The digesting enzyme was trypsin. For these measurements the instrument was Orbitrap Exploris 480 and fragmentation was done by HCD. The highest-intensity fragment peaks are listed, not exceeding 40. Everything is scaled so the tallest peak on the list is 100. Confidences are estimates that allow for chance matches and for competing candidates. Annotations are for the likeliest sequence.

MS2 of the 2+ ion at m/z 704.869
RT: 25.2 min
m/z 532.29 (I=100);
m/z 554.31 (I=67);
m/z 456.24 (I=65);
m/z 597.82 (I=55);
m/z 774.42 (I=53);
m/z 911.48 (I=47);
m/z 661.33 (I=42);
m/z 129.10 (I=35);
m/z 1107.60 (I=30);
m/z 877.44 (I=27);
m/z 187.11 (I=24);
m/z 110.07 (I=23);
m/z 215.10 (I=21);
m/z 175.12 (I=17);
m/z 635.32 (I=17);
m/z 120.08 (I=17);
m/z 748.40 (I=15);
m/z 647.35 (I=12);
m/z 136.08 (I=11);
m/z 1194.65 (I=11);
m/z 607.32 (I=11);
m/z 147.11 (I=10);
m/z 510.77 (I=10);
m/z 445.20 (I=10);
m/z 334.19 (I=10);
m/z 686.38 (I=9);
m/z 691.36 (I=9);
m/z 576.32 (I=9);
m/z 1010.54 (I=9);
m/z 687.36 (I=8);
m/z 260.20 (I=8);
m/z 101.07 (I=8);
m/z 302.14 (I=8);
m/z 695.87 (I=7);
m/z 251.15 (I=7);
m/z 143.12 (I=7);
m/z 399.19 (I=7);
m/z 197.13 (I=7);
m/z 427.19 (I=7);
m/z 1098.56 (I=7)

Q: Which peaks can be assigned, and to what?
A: 175.12 = y1; 532.29 = y4; 661.33 = y5; 774.42 = y6; 911.48 = y7; 456.24 = y7^2+; 1010.54 = y8; 1107.60 = y9; 554.31 = y9^2+; 1194.65 = y10; 597.82 = y10^2+; 647.35 = y11^2+; 215.10 = b2; 302.14 = b3; 399.19 = b4; 635.32 = b6; 748.40 = b7; 877.44 = b8; 187.11 = a2; 607.32 = a6; 695.87 = parent-18^2+; 197.13 = internal PV; 251.15 = internal HL; 334.19 = internal PVH; 576.32 = internal PVHLE; 110.07 = imm H; 136.08 = imm Y

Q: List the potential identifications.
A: DVSPVHLEPPYR (high, 99%)

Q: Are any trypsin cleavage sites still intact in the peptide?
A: Zero missed sites.

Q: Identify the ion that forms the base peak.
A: The ion observed at m/z 532.29 is y4. It represents the last 4 residues (PPYR), charge 1+.

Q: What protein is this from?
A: Colanic acid biosynthesis glycosyltransferase WcaL (C3Y92_00415, A0A4P6HGA9, Solidesulfovibrio carbinolicus), residues 212 to 223.